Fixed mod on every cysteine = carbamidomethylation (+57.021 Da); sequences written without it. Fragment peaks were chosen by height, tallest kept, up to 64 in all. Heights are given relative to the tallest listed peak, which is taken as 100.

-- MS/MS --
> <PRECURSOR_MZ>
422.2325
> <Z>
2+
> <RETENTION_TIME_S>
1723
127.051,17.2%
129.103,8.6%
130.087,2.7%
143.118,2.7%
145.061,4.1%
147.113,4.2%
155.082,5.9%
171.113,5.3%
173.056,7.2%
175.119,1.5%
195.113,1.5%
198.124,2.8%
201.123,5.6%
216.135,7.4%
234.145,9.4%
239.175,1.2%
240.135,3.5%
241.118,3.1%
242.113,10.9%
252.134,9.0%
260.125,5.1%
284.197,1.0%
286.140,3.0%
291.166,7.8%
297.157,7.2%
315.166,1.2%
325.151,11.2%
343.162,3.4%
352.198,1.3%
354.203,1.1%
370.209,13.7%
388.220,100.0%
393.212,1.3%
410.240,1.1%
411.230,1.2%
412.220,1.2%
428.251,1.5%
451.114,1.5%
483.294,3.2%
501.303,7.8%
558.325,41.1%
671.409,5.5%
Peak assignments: 147.113 [y1]; 234.145 [y2]; 291.166 [y3]; 388.220 [y4]; 501.303 [y5]; 558.325 [y6]; 671.409 [y7]; 173.056 [b2]; 286.140 [b3]; 343.162 [b4]; 129.103 [y1-H2O]; 130.087 [y1-NH3]; 216.135 [y2-H2O]; 370.209 [y4-H2O]; 483.294 [y5-H2O]; 325.151 [b4-H2O]; 145.061 [a2]; 315.166 [a4]; 143.118 [int. LG-CO]; 155.082 [int. PG]; 171.113 [int. LG]; 242.113 [int. PGS]; 284.197 [int. LGL]
Candidate sequences:
1. GDLGLPGSK (99%)
Mods: none; Formula: C36H62N10O13; Share of listed intensity explained: 80%; Cleavages seen: 7 of 8; Protein match: Macrophage receptor MARCO (MARCO, Q9UEW3); Protein positions: 250-258; Measured neutral mass: 842.450 Da

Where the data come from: The biological material was derived from Homo sapiens. The digesting enzyme was trypsin. The data were collected using HCD fragmentation.